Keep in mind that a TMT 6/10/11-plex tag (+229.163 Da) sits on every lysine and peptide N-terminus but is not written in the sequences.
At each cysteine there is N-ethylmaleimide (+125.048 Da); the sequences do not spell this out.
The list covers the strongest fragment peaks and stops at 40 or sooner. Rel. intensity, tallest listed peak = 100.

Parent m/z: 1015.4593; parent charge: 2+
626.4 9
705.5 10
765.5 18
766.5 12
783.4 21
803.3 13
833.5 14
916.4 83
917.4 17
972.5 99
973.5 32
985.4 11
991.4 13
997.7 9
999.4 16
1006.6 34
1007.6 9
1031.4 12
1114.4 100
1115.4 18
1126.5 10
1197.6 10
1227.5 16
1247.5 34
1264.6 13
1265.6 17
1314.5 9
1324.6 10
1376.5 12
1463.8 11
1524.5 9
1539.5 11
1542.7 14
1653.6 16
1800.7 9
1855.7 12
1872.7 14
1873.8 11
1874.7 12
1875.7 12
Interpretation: FNYESEDISCPSER 0.99
Modified residues: only the fixed ones
Precursor mass error: +5.1 ppm
Matched intensity: 58%
Ion assignments:
- a3, 626.4
- b4-H2O, 765.5
- b4, 783.4
- y6, 803.3
- y7, 916.4
- y7 iso1, 917.4
- b6, 999.4
- precursor-H2O²⁺, 1006.6
- y8, 1031.4
- b7, 1114.4
- b7 iso1, 1115.4
- b8, 1227.5
- y10, 1247.5
- b9, 1314.5
- y11, 1376.5
- b10-H2O, 1524.5
- y12, 1539.5
- b10, 1542.7
- y13, 1653.6
- b13, 1855.7

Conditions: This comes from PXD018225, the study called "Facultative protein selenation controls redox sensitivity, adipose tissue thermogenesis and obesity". Sample from Mus musculus. Digestion: trypsin. The peptide ions were fragmented by CID; the mass spectrometer was LTQ Orbitrap Velos. MS2 resolution: low (0.5 m/z tolerance).